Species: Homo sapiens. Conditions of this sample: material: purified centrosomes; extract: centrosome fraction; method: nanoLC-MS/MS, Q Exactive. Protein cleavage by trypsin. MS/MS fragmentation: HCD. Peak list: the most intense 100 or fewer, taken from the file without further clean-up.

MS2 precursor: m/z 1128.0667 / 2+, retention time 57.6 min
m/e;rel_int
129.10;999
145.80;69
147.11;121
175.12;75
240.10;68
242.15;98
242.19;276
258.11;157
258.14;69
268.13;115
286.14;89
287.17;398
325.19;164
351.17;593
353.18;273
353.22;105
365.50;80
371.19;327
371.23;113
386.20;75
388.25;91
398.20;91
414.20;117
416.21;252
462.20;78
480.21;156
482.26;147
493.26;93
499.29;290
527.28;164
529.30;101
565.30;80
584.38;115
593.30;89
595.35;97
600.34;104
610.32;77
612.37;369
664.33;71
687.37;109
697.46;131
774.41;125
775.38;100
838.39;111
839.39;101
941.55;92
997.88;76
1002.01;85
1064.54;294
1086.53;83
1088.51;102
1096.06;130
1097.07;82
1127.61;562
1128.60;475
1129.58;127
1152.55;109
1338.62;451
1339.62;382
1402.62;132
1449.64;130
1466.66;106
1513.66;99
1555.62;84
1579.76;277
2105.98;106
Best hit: LKEQILQGEQSYSSALEGM[+15.9949]K, 99%
Formula: C96H159N25O35S
Precursor error: +1.7 ppm
Source protein: Centrosomal protein of 63 kDa (CEP63, Q96MT8)
Species: Homo sapiens
Measured neutral mass: 2254.119 Da
Peak identities:
| m/z | ion |
|---|---|
| 129.10 | y1-H2O |
| 147.11 | y1 |
| 242.19 | b2 |
| 287.17 | y3-CH4SO |
| 351.17 | y3 |
| 353.18 | int EQI-H2O |
| 353.22 | b3-H2O |
| 371.19 | int EQI |
| 371.23 | b3 |
| 386.20 | int KEQ |
| 416.21 | y4-CH4SO |
| 462.20 | y4-H2O |
| 480.21 | y4 |
| 482.26 | b4-NH3 |
| 499.29 | b4 |
| 529.30 | y5-CH4SO |
| 584.38 | a5 |
| 593.30 | y5 |
| 595.35 | b5-NH3 |
| 600.34 | y6-CH4SO |
| 612.37 | b5 |
| 664.33 | y6 |
| 687.37 | y7-CH4SO |
| 838.39 | y8 |
| 839.39 | y8 13C |
| 1088.51 | y10 |
| 1096.06 | precursor-CH4SO(2+) |
| 1152.55 | y11-CH4SO |
| 1338.62 | y13-CH4SO |
| 1339.62 | y13-CH4SO 13C |
| 1402.62 | y13 |
| 1513.66 | y14-NH3 |
| 1579.76 | y15-CH4SO |